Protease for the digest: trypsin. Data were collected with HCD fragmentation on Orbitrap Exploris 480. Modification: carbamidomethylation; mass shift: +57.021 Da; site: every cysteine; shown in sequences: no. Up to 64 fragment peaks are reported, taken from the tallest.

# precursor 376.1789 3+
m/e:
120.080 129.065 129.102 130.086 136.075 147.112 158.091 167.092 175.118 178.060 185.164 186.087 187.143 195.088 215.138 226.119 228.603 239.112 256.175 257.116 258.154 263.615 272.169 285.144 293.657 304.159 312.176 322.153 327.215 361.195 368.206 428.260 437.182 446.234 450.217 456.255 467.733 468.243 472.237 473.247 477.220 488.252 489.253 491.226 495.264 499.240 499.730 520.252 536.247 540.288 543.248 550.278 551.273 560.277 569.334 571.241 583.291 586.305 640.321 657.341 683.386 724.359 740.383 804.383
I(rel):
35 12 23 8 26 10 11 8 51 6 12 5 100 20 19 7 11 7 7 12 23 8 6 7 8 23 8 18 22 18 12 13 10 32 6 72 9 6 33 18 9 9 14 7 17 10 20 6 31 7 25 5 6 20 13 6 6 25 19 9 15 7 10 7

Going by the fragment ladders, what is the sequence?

The precursor at m/z 376.1789, charge 3+, has a neutral mass of 1125.515 Da.

y-ion ladder, read starting at the C-terminus, from H2O plus a proton (19.018):
y1 175.118: +156.100 = R
y2 361.195: +186.077 = W
y3 489.253: +128.058 = Q
y4 586.305: +97.052 = P
y5 657.341: +71.036 = A
y6 804.383: +147.042 = M(+15.99)
From the last y ion up to MH+: 322.14 = a gap, left open

Series: b; read from: N-terminus; start: a proton (1.007):
b ion 129.065: +128.058 = a gap consistent with Q, or A + G
b ion 186.087: +57.022 = G

b 186.087 plus y 804.383 differs from the neutral mass plus two protons by 137.06 = H

Reading, N- to C-terminus: [gap 128.058]GHM(ox)APQWR (unresolved stretches are given as masses).

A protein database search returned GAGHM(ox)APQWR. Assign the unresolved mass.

Gap 128.058 -> GA (128.059)
Its calculated mass is 1125.514 Da, and the precursor gives 1125.515.

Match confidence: 99%
Labelled peaks: b2 (129.07), a3 (158.09), y1 (175.12), b3 (186.09), y4-NH3++ (285.14), y4++ (293.66), y2 (361.20), y8-CH4SO++ (467.73), b6-CH4SO (477.22), y3 (489.25), y8-NH3++ (491.23), y8++ (499.73), y4 (586.31), y5-NH3 (640.32), y5 (657.34), y6-CH4SO (740.38), y6 (804.38)